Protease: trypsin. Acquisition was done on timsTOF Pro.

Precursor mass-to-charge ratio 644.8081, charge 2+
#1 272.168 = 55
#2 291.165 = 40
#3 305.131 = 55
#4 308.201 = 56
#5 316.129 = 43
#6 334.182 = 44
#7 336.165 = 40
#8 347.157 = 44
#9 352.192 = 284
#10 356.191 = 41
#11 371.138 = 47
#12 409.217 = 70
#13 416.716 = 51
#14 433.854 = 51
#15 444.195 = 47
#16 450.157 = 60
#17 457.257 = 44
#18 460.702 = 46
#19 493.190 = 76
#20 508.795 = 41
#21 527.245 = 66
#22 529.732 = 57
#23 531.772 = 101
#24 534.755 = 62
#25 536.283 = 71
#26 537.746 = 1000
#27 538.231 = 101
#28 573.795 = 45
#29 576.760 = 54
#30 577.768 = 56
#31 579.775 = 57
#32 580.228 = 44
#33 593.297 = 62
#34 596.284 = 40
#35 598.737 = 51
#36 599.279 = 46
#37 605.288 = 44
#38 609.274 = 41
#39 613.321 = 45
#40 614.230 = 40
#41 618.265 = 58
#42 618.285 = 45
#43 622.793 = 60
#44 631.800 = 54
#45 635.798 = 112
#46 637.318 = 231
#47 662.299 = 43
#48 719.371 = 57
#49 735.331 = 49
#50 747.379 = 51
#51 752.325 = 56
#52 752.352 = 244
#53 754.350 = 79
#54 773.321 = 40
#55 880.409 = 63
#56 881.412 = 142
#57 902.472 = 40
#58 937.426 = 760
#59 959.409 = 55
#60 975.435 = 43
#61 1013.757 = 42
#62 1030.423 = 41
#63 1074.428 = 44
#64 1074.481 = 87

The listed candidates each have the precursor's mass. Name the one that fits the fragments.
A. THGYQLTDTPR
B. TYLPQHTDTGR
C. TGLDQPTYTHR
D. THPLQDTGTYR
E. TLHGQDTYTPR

Candidate E, TLHGQDTYTPR. Count of matched b and y ions: 1 for A, 0 for B, 0 for C, 1 for D and 10 for E.

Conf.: confident, 99%
Ions assigned: 272.168 -> y2; 334.182 -> b3-H2O; 352.192 -> b3; 356.191 -> y3-NH3; 409.217 -> b4; 460.702 -> y8-NH3^2; 536.283 -> y4; 537.746 -> y9^2; 635.798 -> parent-H2O^2; 637.318 -> y5; 735.331 -> b7-H2O; 752.352 -> y6; 880.409 -> y7; 937.426 -> y8; 1074.481 -> y9